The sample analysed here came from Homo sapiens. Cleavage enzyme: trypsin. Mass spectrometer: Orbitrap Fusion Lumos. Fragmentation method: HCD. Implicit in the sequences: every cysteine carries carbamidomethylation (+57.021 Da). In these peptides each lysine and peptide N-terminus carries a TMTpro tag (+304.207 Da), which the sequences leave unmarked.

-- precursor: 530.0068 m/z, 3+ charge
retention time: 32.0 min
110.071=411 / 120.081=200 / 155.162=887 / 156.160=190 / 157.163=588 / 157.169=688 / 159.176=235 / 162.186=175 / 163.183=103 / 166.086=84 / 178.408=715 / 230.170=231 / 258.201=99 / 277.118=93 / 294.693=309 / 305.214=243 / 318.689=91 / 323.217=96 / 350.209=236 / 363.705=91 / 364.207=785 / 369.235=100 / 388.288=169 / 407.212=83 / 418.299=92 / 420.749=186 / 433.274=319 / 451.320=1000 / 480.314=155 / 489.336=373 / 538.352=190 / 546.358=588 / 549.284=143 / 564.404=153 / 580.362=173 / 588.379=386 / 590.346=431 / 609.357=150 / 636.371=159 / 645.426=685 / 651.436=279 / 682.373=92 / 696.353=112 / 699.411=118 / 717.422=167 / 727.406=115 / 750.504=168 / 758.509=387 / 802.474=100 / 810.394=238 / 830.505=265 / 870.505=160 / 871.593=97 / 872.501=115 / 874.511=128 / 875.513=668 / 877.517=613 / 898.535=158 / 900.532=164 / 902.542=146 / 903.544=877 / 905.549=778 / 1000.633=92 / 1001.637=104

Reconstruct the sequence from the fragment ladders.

The precursor ion (m/z 530.0068, charge 3+) has a neutral mass of 1586.999 Da.

The y series is read from the C-terminus and starts from water plus a proton (19.018):
y1 451.320: +432.302 = K(+304.21)
y2 588.379: +137.059 = H
y3 717.422: +129.043 = E
y4 830.505: +113.083 = L/I
From: last y ion; to: whole peptide (MH+); difference: 757.50 = residues not identified by this step

Series: b; read from: N-terminus; start: a proton (1.007):
b1 433.274: +432.267 = Q with the terminal +304.21
b2 546.358: +113.084 = L/I
b3 645.426: +99.068 = V
b4 758.509: +113.083 = L/I
b5 871.593: +113.084 = L/I
b6 1000.633: +129.040 = E
Final b -> MH+ less water: 569.36 = possibly H + K(+304.21) (order not shown)

With a calculated mass of 1587.001 Da, QIVIIEHK is the matched peptide. The ladders do not distinguish L from I.

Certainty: high
Annotation: [(110.071, "imm H"), (294.693, "y(2)(2+)"), (305.214, "tag ion"), (350.209, "y(3)-18(2+)"), (433.274, "b(1)"), (451.320, "y(1)"), (546.358, "b(2)"), (588.379, "y(2)"), (645.426, "b(3)"), (699.411, "y(3)-18"), (717.422, "y(3)"), (758.509, "b(4)"), (830.505, "y(4)"), (871.593, "b(5)"), (1000.633, "b(6)"), (1001.637, "b(6) iso1")]